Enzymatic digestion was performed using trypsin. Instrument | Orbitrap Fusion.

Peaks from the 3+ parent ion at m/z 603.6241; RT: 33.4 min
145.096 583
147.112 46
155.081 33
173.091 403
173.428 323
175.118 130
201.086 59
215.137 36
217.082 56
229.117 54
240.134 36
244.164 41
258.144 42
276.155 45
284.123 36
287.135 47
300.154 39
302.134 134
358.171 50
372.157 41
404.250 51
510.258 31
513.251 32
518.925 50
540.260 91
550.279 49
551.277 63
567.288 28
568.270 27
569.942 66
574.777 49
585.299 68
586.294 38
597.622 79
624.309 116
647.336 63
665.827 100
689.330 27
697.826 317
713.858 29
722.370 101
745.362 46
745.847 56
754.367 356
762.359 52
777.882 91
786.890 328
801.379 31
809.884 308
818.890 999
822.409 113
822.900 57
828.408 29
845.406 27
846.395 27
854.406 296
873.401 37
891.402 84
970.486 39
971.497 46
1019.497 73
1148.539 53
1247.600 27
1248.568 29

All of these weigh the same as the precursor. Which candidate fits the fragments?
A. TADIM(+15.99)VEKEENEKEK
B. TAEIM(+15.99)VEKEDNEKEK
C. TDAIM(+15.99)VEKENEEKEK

B, TAEIM(+15.99)VEKEDNEKEK. Ion matches (b and y): 7 for A, 18 for B and 5 for C.

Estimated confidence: very high, 99%
Annotated peaks: 145.096 a2 | 147.112 y1 | 155.081 b2-H2O | 173.091 b2 | 201.086 internal AE | 229.117 internal VE | 258.144 y2-H2O | 276.155 y2 | 284.123 b3-H2O | 302.134 b3 | 404.250 y3 | 510.258 y8^2+ | 569.942 y14^3+ | 574.777 y9^2+ | 597.622 precursor-H2O^3+ | 624.309 y10^2+ | 647.336 y5 | 665.827 y11-CH4SO^2+ | 697.826 y11^2+ | 722.370 y12-CH4SO^2+ | 745.362 y12-H2O^2+ | 745.847 y12-NH3^2+ | 754.367 y12^2+ | 762.359 y6 | 786.890 y13-CH4SO^2+ | 809.884 y13-H2O^2+ | 818.890 y13^2+ | 822.409 y14-CH4SO^2+ | 845.406 y14-H2O^2+ | 854.406 y14^2+ | 873.401 y7-H2O | 891.402 y7 | 1019.497 y8 | 1148.539 y9 | 1247.600 y10